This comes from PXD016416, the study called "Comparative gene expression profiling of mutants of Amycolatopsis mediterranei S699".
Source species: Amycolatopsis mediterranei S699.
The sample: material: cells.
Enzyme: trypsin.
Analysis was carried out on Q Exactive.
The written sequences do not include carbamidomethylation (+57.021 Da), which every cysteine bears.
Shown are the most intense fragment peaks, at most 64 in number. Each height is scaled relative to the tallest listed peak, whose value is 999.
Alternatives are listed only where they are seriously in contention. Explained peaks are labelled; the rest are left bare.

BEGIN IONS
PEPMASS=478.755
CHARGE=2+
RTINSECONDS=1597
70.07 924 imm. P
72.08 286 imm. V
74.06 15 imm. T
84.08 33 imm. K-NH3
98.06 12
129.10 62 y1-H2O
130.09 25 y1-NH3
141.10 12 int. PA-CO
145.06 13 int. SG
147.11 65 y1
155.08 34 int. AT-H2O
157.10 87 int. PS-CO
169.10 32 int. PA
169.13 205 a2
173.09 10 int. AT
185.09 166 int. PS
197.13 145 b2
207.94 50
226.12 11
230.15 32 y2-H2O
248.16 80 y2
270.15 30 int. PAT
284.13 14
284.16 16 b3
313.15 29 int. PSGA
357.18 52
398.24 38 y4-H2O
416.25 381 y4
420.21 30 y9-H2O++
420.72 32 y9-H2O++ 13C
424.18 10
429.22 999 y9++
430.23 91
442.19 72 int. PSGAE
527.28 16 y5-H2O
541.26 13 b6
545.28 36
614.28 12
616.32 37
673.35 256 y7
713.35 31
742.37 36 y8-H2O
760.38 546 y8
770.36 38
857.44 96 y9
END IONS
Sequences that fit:
- VPSGAEPATK (near certain)
Elemental formula: C41H69N11O15; Taxon: Amycolatopsis mediterranei; Precursor neutral mass: 955.495 Da; Residues the ladder does not order: G4-E6, P7-A8